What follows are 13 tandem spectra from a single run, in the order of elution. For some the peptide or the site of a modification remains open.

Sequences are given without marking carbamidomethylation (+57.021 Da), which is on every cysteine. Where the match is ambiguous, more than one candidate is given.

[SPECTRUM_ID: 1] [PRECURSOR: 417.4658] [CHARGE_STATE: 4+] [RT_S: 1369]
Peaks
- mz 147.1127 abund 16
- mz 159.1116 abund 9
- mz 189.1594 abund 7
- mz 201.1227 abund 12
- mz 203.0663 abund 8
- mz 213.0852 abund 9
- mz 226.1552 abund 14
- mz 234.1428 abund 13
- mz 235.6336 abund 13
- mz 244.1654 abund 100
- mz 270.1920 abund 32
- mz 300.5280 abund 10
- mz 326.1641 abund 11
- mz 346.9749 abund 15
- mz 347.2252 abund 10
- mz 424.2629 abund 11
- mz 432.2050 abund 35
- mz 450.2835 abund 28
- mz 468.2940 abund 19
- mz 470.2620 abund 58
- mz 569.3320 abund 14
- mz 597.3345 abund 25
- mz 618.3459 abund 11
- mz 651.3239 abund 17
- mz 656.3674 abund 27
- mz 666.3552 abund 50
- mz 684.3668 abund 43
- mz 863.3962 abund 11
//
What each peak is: 147.1127: y1, 234.1428: y2, 347.2252: y3, 270.1920: b2, 651.3239: b5, 326.1641: b5++, 863.3962: b7, 432.2050: b7++
Possible sequences:
- LRDHEPDLESQISK (fairly confident)
Mods: none
Protein: Structural maintenance of chromosomes protein 4 (SMC4, Q12267)
Organism: Saccharomyces cerevisiae
Measured neutral mass: 1665.834 Da

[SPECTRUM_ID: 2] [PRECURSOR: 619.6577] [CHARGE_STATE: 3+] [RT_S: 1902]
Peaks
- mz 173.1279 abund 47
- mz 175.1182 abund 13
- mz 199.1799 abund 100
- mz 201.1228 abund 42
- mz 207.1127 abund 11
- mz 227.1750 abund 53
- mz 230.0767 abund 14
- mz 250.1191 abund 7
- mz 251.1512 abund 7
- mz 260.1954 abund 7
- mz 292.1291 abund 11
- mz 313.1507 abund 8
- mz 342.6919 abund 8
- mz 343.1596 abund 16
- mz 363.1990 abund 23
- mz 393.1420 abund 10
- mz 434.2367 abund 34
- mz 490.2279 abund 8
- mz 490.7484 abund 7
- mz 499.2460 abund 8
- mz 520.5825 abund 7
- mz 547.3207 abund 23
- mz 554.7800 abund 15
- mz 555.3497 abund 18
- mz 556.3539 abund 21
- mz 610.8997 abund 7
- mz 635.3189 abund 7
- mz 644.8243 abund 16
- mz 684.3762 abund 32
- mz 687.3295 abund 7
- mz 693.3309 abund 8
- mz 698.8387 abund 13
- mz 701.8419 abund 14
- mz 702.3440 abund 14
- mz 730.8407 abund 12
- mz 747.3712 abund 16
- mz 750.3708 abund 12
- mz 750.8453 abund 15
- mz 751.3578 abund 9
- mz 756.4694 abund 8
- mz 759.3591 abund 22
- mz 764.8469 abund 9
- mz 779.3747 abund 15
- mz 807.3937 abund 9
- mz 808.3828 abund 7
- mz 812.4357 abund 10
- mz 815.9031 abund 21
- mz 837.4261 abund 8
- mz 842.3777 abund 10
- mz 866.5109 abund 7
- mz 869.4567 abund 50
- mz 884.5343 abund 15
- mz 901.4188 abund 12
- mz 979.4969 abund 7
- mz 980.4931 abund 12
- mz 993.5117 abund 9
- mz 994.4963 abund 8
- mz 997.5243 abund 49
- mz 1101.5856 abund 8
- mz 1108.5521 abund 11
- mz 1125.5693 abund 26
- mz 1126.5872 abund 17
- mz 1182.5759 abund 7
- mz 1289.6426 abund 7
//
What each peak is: 175.1182: y1, 363.1990: y3, 434.2367: y4, 547.3207: y5, 684.3762: y6, 342.6919: y6++, 812.4357: y7, 869.4567: y8, 997.5243: y9, 1125.5693: y10, 644.8243: y11++, 701.8419: y12++, 759.3591: y13++, 815.9031: y14++, 227.1750: b2, 979.4969: y9-H2O, 980.4931: y9-NH3, 490.7484: y9-NH3++, 1108.5521: y10-NH3, 554.7800: y10-NH3++, 693.3309: y12-NH3++, 750.8453: y13-NH3++, 807.3937: y14-NH3++, 199.1799: a2, 230.0767: int(DN), 251.1512: int(HL), 292.1291: int(YQ), 343.1596: int(LDN), 393.1420: int(DNY), 702.3440: y12++ 13C
Possible sequences:
- LLLDNYQQGQHLASTR (confident)
Mods: none
Protein: DNA repair/transcription protein MET18/MMS19 (MET18, P40469)
Organism: Saccharomyces cerevisiae
Measured neutral mass: 1855.951 Da

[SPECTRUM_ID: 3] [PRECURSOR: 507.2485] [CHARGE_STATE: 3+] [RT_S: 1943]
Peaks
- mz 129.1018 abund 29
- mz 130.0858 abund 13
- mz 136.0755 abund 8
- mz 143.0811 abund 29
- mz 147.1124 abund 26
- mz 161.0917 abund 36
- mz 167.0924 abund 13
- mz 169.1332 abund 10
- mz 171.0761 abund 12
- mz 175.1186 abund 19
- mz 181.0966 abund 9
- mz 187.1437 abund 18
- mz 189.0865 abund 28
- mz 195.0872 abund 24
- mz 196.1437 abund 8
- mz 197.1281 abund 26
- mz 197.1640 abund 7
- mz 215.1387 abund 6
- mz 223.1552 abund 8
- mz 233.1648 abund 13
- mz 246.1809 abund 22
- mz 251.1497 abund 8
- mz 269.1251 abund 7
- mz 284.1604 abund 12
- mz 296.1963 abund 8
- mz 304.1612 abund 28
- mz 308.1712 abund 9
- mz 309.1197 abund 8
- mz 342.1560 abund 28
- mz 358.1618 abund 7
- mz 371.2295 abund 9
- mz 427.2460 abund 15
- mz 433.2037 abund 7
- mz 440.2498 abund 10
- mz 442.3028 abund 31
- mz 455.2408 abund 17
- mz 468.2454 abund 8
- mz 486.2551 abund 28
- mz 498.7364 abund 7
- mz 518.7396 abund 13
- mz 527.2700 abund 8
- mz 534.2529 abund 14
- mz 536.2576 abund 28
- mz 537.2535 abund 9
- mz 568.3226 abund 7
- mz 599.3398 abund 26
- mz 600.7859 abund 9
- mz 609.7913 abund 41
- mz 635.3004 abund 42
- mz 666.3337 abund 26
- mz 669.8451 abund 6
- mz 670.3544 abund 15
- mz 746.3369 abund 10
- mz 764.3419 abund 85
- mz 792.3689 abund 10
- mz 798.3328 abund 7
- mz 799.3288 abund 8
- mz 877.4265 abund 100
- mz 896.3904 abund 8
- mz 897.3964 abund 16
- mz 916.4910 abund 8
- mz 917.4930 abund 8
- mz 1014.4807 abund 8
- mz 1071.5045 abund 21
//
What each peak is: 175.1186: y1, 304.1612: y2, 433.2037: y3, 534.2529: y4, 635.3004: y5, 764.3419: y6, 877.4265: y7, 1014.4807: y8, 1071.5045: y9, 536.2576: y9++, 609.7913: y10++, 666.3337: y11++, 189.0865: b2, 746.3369: y6-H2O, 498.7364: y8-H2O++, 600.7859: y10-H2O++, 171.0761: b2-H2O, 284.1604: b3-H2O, 161.0917: a2, 167.0924: int(GH-CO), 187.1437: int(TL-CO), 195.0872: int(GH), 197.1281: int(TL-H2O), 215.1387: int(TL), 223.1552: int(HL-CO), 251.1497: int(HL), 308.1712: int(GHL), 342.1560: int(FGH), 455.2408: int(LFGH)
Possible sequences:
- STLFGHLETTEER (confident)
Mods: none
Protein: Translation initiation factor eIF2B subunit delta (GCD2, P12754)
Organism: Saccharomyces cerevisiae
Measured neutral mass: 1518.724 Da

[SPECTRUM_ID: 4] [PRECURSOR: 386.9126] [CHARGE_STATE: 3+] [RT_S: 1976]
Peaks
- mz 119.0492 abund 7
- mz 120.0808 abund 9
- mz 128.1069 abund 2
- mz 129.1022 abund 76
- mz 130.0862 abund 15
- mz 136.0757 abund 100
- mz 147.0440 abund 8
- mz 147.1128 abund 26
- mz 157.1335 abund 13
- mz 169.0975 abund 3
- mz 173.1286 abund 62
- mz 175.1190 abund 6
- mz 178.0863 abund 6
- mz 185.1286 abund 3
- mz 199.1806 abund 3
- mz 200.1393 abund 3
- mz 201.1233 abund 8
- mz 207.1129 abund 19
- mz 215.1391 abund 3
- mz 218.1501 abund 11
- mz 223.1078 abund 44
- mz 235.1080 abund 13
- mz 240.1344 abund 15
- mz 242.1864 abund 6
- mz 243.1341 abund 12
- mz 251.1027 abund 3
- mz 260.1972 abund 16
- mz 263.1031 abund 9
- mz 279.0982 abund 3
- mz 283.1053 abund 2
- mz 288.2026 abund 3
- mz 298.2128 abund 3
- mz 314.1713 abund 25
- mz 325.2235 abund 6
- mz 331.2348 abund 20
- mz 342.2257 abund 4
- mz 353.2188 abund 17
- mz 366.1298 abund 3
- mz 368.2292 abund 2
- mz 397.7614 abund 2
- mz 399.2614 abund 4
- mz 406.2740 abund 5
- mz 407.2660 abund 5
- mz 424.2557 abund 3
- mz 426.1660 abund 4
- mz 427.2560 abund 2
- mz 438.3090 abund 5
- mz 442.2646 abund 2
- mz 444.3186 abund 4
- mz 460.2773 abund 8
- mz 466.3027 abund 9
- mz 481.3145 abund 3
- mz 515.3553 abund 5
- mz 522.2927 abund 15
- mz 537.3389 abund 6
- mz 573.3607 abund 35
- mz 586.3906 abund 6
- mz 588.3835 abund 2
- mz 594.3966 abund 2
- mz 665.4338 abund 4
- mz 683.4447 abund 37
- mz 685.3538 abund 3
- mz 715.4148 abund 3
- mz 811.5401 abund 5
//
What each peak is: 147.1128: y1, 218.1501: y2, 331.2348: y3, 444.3186: y4, 515.3553: y5, 586.3906: y6, 683.4447: y7, 342.2257: y7++, 811.5401: y8, 406.2740: y8++, 235.1080: b2, 715.4148: b7, 129.1022: y1-H2O, 130.0862: y1-NH3, 200.1393: y2-H2O, 201.1233: y2-NH3, 397.7614: y8-NH3++, 207.1129: a2, 240.1344: int(PAA), 298.2128: int(ALL), 353.2188: int(PAAL), 368.2292: int(KPAA), 466.3027: int(PAALL), 537.3389: int(PAALLA), 136.0757: Y immonium
Possible sequences:
- YAIKPAALLAK (confident)
Mods: none
Protein: Dolichyl-diphosphooligosaccharide--protein glycosyltransferase subunit STT3 (STT3, P39007)
Organism: Saccharomyces cerevisiae
Measured neutral mass: 1157.716 Da

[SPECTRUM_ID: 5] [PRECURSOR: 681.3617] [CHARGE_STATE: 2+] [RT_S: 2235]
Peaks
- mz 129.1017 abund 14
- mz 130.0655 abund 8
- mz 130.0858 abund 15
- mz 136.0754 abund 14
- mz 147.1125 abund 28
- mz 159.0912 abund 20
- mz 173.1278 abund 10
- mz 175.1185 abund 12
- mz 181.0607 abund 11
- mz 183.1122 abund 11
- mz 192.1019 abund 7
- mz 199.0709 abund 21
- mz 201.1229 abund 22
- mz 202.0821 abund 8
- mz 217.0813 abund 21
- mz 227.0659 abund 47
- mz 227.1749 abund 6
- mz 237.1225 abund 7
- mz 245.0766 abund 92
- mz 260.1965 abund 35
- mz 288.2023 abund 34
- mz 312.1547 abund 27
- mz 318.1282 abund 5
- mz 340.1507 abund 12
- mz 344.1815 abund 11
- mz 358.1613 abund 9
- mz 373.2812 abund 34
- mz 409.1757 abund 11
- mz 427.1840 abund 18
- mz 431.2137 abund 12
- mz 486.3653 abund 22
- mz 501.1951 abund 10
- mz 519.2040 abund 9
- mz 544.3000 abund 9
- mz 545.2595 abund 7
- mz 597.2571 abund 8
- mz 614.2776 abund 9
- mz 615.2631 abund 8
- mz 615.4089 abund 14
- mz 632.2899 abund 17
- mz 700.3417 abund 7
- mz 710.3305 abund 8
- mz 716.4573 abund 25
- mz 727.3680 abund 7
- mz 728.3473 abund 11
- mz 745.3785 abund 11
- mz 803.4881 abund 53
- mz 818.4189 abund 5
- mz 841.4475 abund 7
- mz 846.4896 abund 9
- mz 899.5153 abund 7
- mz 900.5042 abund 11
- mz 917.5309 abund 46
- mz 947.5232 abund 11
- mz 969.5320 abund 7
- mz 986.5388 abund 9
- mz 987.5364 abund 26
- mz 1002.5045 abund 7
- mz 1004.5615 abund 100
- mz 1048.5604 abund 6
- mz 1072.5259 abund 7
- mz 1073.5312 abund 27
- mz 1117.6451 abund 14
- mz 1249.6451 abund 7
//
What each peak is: 147.1125: y1, 260.1965: y2, 373.2812: y3, 486.3653: y4, 615.4089: y5, 716.4573: y6, 803.4881: y7, 917.5309: y8, 1004.5615: y9, 1117.6451: y10, 245.0766: b2, 358.1613: b3, 129.1017: y1-H2O, 130.0858: y1-NH3, 899.5153: y8-H2O, 900.5042: y8-NH3, 987.5364: y9-NH3, 227.0659: b2-H2O, 340.1507: b3-H2O, 427.1840: b4-H2O, 217.0813: a2, 173.1278: int(IS-CO), 183.1122: int(IS-H2O), 201.1229: int(IS), 202.0821: int(SN), 227.1749: int(IL), 318.1282: int(STE), 344.1815: int(TEI), 431.2137: int(STEI)
Possible sequences:
- EDISNSTEILLK (confident)
Mods: none
Protein: Importin alpha re-exporter (CSE1, P33307)
Organism: Saccharomyces cerevisiae
Measured neutral mass: 1360.709 Da

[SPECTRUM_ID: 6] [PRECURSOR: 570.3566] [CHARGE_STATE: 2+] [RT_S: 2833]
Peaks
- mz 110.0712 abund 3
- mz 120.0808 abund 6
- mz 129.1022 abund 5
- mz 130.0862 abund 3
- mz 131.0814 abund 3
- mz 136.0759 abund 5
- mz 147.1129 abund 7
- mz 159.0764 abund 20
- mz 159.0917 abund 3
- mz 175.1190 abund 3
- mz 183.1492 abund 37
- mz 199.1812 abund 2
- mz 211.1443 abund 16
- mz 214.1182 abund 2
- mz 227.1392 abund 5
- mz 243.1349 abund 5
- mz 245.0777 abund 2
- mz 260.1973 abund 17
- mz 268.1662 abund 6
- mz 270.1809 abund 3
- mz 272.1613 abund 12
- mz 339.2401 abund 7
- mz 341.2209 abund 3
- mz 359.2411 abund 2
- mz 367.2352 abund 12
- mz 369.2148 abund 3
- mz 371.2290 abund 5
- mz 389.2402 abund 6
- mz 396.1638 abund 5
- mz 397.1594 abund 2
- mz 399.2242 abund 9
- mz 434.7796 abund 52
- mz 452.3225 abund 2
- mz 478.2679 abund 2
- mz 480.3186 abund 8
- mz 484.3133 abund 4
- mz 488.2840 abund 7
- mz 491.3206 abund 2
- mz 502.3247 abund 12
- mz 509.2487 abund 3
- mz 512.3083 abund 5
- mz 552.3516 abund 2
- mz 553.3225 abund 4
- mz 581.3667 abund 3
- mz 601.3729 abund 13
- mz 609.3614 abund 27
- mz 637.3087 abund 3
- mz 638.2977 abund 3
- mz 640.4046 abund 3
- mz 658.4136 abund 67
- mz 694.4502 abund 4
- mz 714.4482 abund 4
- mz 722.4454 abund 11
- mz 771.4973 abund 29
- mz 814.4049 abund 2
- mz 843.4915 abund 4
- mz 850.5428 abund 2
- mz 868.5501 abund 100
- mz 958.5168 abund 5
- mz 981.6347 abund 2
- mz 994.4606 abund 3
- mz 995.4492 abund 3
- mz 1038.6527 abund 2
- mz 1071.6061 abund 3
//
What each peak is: 147.1129: y1, 260.1973: y2, 389.2402: y3, 502.3247: y4, 658.4136: y6, 771.4973: y7, 868.5501: y8, 434.7796: y8++, 981.6347: y9, 491.3206: y9++, 1038.6527: y10, 159.0764: b2, 272.1613: b3, 369.2148: b4, 129.1022: y1-H2O, 130.0862: y1-NH3, 371.2290: y3-H2O, 484.3133: y4-H2O, 640.4046: y6-H2O, 850.5428: y8-H2O, 131.0814: a2, 341.2209: a4, 183.1492: int(LP-CO), 211.1443: int(LP), 243.1349: int(LE), 268.1662: int(GLP), 270.1809: int(IGV), 367.2352: int(PIGV), 399.2242: int(GVLE), 480.3186: int(PIGVL), 609.3614: int(PIGVLE)
Possible sequences:
- TGLPIGVLEIK (confident)
Mods: none
Protein: Tricalbin-2 (TCB2, P48231)
Organism: Saccharomyces cerevisiae
Measured neutral mass: 1138.699 Da

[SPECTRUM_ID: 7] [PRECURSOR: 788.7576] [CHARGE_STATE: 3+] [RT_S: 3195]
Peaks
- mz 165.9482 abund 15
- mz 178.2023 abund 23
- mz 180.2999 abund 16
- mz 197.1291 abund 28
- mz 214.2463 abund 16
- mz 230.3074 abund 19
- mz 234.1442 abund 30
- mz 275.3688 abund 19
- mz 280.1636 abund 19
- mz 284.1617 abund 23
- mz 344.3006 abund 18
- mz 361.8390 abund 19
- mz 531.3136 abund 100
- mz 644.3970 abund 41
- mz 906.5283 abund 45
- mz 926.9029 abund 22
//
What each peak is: 234.1442: y2, 531.3136: y5, 644.3970: y6, 906.5283: y8
Possible sequences:
- QLTEETVSLTLNEYVLPTVSK (tentative)
Measured neutral mass: 2363.251 Da

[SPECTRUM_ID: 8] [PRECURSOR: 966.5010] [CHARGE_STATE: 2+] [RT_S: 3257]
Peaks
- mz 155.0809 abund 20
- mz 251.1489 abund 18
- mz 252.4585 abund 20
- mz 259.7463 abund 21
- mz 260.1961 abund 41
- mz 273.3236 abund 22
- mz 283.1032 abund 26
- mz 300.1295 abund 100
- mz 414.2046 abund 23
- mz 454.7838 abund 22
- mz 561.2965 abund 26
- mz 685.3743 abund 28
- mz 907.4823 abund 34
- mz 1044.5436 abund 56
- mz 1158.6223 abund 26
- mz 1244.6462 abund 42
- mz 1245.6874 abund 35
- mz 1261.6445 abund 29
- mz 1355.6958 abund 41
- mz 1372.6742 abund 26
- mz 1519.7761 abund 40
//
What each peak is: 260.1961: y2, 907.4823: y8, 1044.5436: y9, 1244.6462: y11, 1519.7761: y13, 300.1295: b3, 1372.6742: b12, 283.1032: b3-NH3, 1355.6958: b12-NH3, 251.1489: int(LH)
Possible sequences:
- GNQIFQSLHSFLANDLK (fairly confident)
Mods: none
Protein: UPF0674 endoplasmic reticulum membrane protein YNR021W (YNR021W, P53723)
Organism: Saccharomyces cerevisiae
Measured neutral mass: 1930.987 Da

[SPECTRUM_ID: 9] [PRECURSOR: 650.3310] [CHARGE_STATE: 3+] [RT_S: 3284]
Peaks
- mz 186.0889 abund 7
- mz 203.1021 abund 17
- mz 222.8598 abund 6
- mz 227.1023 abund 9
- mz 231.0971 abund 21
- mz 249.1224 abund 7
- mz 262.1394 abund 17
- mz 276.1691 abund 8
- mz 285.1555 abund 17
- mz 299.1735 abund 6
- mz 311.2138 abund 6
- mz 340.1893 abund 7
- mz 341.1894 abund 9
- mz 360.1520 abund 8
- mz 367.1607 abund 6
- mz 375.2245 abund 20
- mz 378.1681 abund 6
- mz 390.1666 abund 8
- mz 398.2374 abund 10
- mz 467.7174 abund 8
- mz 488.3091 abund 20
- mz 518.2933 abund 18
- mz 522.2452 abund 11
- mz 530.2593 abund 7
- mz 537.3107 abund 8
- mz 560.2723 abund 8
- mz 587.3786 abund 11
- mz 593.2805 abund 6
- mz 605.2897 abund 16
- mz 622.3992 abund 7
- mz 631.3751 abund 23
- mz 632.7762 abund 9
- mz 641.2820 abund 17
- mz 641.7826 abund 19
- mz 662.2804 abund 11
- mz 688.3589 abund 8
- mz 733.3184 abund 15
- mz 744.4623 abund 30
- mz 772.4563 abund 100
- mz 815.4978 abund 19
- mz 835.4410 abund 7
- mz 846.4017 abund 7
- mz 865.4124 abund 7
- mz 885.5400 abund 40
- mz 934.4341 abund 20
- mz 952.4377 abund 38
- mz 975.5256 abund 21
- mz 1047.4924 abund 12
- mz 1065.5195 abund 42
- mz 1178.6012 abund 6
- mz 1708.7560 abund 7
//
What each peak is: 518.2933: y4, 631.3751: y5, 744.4623: y6, 815.4978: y7, 975.5256: y8, 662.2804: b6, 733.3184: b7, 846.4017: b8
Possible sequences:
- SPDSQFALQCALLTLER (confident)
Mods: only the fixed ones
Protein: Superkiller protein 3 (SKI3, P17883)
Organism: Saccharomyces cerevisiae
Measured neutral mass: 1947.971 Da
Probable co-eluting peptide: TEFKPFDSLIGQVILDK (3+, m/z 650.69): 231.0971: b2, 262.1394: y2, 375.2245: y3, 378.1681: b3, 488.3091: y4, 587.3786: y5, 772.4563: y7, 865.4124: b7, 885.5400: y8, 952.4377: b8, 1065.5195: b9

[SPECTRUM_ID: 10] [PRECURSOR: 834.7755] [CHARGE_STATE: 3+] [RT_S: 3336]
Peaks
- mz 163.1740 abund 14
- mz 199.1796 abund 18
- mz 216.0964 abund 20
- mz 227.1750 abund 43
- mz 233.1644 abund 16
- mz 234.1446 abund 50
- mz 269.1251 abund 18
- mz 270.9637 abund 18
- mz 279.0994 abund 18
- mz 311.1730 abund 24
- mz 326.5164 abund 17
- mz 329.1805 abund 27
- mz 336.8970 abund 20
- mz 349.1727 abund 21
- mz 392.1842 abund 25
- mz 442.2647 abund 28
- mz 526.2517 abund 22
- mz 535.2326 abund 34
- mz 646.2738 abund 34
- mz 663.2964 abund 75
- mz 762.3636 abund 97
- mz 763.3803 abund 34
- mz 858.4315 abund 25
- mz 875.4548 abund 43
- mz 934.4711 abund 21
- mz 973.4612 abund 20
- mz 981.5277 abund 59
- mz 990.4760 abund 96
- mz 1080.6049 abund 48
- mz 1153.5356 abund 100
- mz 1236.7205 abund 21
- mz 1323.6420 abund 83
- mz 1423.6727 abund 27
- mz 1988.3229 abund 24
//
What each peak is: 234.1446: y2, 349.1727: y3, 535.2326: y5, 663.2964: y6, 762.3636: y7, 875.4548: y8, 990.4760: y9, 1153.5356: y10, 1323.6420: y12, 227.1750: b2, 442.2647: b4, 981.5277: b10, 1080.6049: b11, 646.2738: y6-NH3, 858.4315: y8-NH3, 973.4612: y9-NH3, 199.1796: a2, 216.0964: int(TN), 269.1251: int(GPN), 279.0994: int(YD), 311.1730: int(PNV), 329.1805: int(LTN), 392.1842: int(LYD)
Possible sequences:
- ILTNLTGGPNVVGLYDIVQDADSK (confident)
Mods: none
Protein: Casein kinase II subunit alpha' (CKA2, P19454)
Organism: Saccharomyces cerevisiae
Measured neutral mass: 2501.305 Da

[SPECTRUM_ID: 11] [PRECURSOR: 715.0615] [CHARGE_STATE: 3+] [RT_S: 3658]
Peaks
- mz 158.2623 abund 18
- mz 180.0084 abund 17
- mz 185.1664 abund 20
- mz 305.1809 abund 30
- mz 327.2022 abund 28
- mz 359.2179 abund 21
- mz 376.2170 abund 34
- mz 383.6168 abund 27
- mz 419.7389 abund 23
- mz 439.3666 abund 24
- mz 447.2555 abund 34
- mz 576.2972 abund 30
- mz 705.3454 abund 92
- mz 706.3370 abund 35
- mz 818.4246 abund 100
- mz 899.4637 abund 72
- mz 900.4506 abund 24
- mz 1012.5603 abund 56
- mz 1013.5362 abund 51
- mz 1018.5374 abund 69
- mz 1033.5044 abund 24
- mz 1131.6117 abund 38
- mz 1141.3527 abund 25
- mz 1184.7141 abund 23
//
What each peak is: 305.1809: y3, 376.2170: y4, 447.2555: y5, 576.2972: y6, 705.3454: y7, 818.4246: y8, 1018.5374: y10, 327.2022: b3, 899.4637: b8, 185.1664: a2
Possible sequences:
- VLNMKPSEILSLIEEAAGTK (confident)
Mods: none
Protein: Structural maintenance of chromosomes protein 2 (SMC2, P38989)
Organism: Saccharomyces cerevisiae
Measured neutral mass: 2142.163 Da

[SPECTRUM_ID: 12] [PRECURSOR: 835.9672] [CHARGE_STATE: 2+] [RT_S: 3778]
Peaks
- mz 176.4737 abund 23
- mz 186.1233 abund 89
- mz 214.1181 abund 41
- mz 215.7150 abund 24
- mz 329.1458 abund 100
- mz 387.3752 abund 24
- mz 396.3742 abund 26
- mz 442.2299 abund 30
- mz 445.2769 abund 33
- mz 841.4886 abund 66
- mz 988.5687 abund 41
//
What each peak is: 445.2769: y4, 841.4886: y7, 988.5687: y8, 214.1181: b2, 329.1458: b3, 442.2299: b4, 186.1233: a2
Possible sequences:
- NVDLLQFPWLNAIK (fairly confident)
Mods: none
Protein: Ribonucleases P/MRP protein subunit POP3 (POP3, P53833)
Organism: Saccharomyces cerevisiae
Measured neutral mass: 1669.920 Da

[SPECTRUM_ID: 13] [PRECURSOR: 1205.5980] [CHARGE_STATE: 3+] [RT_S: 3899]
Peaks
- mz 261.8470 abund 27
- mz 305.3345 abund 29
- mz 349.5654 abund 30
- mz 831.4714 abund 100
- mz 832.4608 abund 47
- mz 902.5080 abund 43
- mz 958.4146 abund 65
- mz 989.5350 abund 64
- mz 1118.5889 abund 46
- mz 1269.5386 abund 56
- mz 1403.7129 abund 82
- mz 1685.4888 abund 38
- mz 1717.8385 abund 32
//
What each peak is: 831.4714: y7, 902.5080: y8, 989.5350: y9, 1118.5889: y10, 1403.7129: y13, 958.4146: b9
Possible sequences:
- IPVDDTGMEPDVCIIELGGTVGDIESAPFVEALR (tentative)
Measured neutral mass: 3613.772 Da

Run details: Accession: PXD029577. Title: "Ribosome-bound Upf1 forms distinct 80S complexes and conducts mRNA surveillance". The sample under study is from Saccharomyces cerevisiae. The study asks when and how the nonsense-mediated mRNA decay factors Upf1, Upf2 and Upf3 associate with ribosomes in yeast. FLAG-tagged wild-type and mutant Upf proteins were immunopurified with their bound ribosomes, and the input and immunopurified ribosome fractions were analysed by mass spectrometry. Biological triplicates of each strain were measured in technical triplicate. RNase I-digested lysates; anti-FLAG immunopurification of ribosomes; sucrose cushion pelleting; short SDS-PAGE, in-gel trypsin digestion; nanoLC C18 reversed-phase, 60 min gradient; data-dependent HCD MS/MS on Orbitrap Fusion Lumos or Q Exactive. Recorded for this sample: method: Orbitrap Fusion Lumos, C-terminal FLAG tag dataset. Proteins were digested with trypsin.